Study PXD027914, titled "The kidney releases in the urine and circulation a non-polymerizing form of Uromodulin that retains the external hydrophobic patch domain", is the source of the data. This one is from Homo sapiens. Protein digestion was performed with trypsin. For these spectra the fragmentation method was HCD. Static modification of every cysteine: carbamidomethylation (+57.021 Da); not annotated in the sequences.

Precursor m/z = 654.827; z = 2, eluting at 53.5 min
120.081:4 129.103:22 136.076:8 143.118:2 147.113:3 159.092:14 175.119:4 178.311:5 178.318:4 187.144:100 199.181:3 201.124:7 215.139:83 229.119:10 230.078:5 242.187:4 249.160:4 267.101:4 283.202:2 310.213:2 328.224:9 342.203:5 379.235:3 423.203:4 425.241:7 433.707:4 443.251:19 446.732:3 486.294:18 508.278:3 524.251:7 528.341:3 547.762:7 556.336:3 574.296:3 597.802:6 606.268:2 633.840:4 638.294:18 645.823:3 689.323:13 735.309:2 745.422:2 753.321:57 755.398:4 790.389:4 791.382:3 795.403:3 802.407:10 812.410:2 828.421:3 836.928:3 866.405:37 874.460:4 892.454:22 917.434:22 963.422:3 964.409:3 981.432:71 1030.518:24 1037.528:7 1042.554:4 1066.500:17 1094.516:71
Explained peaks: 267.101 = y_2 +M[Oxidation]T, 423.203 = y_3 +R, 524.251 = y_4 +T, 638.294 = y_5 +N, 753.321 = y_6 +D, 866.405 = y_7 +I, 433.707 = y_7++, 981.432 = y_8 +D, 1094.516 = y_9 +L, 547.762 = y_9++, 215.139 = b_2 +TL, 328.224 = b_3 +L, 443.251 = b_4 +D, 556.336 = b_5 +I, 1042.554 = b_9, 574.296 = y_5-CH4SO, 689.323 = y_6-CH4SO, 735.309 = y_6-H2O, 802.407 = y_7-CH4SO, 917.434 = y_8-CH4SO, 963.422 = y_8-H2O, 964.409 = y_8-NH3, 1030.518 = y_9-CH4SO, 310.213 = b_3-H2O, 425.241 = b_4-H2O, 187.144 = a_2, 528.341 = a_5, 645.823 = prec-H2O++, 201.124 = int(LD-CO), 229.119 = int(LD), 230.078 = int(DN), 342.203 = int(LLD)
Suggested sequence: TLLDIDNTRM[Oxidation]T (prob. 0.99)
Mods: oxidation on M10
Formula: C53H93N15O21S
Organism: Homo sapiens
Observed mass: 1307.639 Da
Order not shown by the fragments: T1-L2, M10-T11